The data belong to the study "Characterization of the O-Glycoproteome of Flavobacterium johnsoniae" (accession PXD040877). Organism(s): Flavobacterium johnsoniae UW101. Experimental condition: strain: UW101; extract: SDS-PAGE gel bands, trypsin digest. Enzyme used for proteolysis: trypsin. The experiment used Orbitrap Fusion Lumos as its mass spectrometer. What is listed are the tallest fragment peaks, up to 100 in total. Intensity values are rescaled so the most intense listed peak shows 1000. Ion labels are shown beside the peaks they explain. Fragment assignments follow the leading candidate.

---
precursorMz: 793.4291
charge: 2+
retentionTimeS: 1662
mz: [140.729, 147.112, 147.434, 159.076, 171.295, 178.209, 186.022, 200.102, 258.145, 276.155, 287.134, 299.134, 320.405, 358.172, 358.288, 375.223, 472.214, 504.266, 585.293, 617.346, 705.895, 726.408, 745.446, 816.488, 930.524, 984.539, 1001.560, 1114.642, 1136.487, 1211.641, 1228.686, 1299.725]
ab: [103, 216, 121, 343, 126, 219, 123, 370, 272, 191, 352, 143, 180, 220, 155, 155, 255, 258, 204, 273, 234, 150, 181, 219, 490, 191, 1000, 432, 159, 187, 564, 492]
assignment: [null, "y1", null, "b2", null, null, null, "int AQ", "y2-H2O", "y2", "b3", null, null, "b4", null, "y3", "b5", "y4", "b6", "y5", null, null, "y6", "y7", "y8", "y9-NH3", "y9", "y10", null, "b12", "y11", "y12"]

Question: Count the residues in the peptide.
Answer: 15 residues in total.

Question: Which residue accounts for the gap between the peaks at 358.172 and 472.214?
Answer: Delta = 114.042; match: asparagine (N) (residue mass 114.043).

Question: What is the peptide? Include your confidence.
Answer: SAQANLANAKLEVEK
Conf.: high, 99%